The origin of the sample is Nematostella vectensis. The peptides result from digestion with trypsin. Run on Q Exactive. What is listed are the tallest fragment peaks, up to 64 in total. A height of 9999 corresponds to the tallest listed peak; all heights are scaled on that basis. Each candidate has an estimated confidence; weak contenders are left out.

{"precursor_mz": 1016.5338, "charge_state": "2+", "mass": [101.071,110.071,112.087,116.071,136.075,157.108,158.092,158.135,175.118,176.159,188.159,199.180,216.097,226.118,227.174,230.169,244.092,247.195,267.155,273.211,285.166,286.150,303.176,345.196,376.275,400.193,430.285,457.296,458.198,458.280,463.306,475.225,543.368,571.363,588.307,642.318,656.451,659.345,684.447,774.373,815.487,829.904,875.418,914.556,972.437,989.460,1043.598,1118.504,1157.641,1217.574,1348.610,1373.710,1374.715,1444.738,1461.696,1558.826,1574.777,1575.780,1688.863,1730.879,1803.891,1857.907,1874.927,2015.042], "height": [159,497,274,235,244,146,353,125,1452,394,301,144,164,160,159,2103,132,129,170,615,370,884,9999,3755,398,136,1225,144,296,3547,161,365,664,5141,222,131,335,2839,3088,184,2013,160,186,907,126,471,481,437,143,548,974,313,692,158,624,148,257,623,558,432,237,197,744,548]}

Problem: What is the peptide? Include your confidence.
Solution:
#1 [+229.1629]-DLLIMVENTDAIGDQR [99%]

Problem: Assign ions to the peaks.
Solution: 175.118 [y1] | 303.176 [y2] | 475.225 [y4] | 588.307 [y5] | 659.345 [y6] | 774.373 [y7] | 875.418 [y8] | 989.460 [y9] | 1118.504 [y10] | 1217.574 [y11] | 1348.610 [y12] | 1461.696 [y13] | 1574.777 [y14] | 345.196 [b1] | 458.280 [b2] | 571.363 [b3] | 684.447 [b4] | 815.487 [b5] | 914.556 [b6] | 1043.598 [b7] | 1157.641 [b8] | 1373.710 [b10] | 1444.738 [b11] | 157.108 [y1-18] | 158.092 [y1-17] | 285.166 [y2-18] | 286.150 [y2-17] | 400.193 [y3-18] | 458.198 [y4-17] | 642.318 [y6-17] | 972.437 [y9-17] | 430.285 [a2] | 543.368 [a3] | 656.451 [a4] | 199.180 [LL-28 internal] | 216.097 [NT internal] | 227.174 [LL internal] | 244.092 [EN internal] | 101.071 [Imm-Q] | 112.087 [Imm-R-17] | 230.169 [intact tag]